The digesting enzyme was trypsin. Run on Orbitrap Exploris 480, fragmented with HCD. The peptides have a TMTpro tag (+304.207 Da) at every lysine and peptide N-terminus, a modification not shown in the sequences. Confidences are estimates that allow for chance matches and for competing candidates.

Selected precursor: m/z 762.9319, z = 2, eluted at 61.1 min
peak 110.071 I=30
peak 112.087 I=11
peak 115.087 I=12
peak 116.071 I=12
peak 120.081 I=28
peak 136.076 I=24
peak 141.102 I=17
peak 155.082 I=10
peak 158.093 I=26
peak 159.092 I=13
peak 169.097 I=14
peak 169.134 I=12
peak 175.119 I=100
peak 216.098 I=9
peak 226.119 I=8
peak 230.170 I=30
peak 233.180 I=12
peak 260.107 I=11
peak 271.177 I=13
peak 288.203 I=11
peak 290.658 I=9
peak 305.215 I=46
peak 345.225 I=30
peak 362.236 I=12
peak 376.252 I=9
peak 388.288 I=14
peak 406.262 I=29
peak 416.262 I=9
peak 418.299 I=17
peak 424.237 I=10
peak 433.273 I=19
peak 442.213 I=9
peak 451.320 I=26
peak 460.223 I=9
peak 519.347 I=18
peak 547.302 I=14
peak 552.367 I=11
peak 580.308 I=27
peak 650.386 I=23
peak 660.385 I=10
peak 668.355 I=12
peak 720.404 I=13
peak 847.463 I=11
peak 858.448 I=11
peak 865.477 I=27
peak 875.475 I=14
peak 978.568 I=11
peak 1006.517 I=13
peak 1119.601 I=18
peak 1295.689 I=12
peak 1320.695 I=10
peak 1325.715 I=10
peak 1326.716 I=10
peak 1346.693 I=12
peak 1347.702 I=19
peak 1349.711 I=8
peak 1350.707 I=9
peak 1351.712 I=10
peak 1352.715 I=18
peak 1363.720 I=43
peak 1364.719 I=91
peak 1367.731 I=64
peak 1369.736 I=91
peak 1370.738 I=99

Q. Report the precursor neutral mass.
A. Mass (neutral) 1523.849 Da, computed as (m/z − 1.00728) × 2.

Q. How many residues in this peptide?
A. 10 residues.

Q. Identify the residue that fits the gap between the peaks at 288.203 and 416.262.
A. The residue mass of glutamine (Q) is 128.059, which matches the gap of 128.059.

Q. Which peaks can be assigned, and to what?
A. 175.12 y1 +R | 288.20 y2 +L | 416.26 y3 +Q | 547.30 y4 +M | 660.39 y5 +I | 875.48 y7 +NT | 1006.52 y8 +M | 1119.60 y9 +L | 406.26 b1 +T | 519.35 b2 +L | 650.39 b3 +M | 865.48 b5 +NT | 978.57 b6 +I | 158.09 y1-NH3 | 271.18 y2-NH3 | 858.45 y7-NH3 | 847.46 b5-H2O | 460.22 int(LMNT) | 112.09 imm. R-NH3 | 305.22 intact tag

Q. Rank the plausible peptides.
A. TLMNTIMQLR 99%

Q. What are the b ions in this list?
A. b1, b2, b3, b5 and b6.

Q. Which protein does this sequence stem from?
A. SWI/SNF-related matrix-associated actin-dependent regulator of chromatin subfamily A member 2 (SMARCA2, P51531), residues 1004 to 1013; the same sequence is also encoded elsewhere (other genes: 1).

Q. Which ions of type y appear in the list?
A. y1, y2, y3, y4, y5, y7, y8 and y9.